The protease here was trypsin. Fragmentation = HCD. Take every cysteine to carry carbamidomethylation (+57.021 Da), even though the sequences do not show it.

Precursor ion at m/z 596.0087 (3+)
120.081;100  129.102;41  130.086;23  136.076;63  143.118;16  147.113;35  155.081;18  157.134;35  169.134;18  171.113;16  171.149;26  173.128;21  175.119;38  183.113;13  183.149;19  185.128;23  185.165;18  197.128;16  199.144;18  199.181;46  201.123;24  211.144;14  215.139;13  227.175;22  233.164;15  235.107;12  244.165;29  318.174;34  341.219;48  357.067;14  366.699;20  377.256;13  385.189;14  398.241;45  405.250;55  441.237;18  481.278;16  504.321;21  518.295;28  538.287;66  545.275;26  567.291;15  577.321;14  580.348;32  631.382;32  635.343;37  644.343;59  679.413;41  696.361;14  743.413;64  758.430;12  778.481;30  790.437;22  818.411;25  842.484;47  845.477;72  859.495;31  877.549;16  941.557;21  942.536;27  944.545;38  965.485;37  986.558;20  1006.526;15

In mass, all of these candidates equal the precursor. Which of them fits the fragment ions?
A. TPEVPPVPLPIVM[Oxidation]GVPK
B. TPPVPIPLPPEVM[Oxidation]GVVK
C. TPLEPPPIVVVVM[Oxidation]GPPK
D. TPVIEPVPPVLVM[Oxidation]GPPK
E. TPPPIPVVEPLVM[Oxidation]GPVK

C fits best. b and y ions matched: 2 for A, 2 for B, 15 for C, 7 for D and 1 for E.

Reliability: 95%
Matched peaks: 129.102 = y1-H2O | 130.086 = y1-NH3 | 147.113 = y1 | 171.113 = y3^2 | 244.165 = y2 | 341.219 = y3 | 398.241 = y4 | 405.250 = int. PPPI | 441.237 = b4 | 481.278 = y5-CH4SO | 504.321 = int. PPPIV | 538.287 = b5 | 545.275 = y5 | 580.348 = y6-CH4SO | 635.343 = b6 | 644.343 = y6 | 679.413 = y7-CH4SO | 743.413 = y7 | 778.481 = y8-CH4SO | 842.484 = y8 | 845.477 = b8 | 877.549 = y9-CH4SO | 941.557 = y9 | 944.545 = b9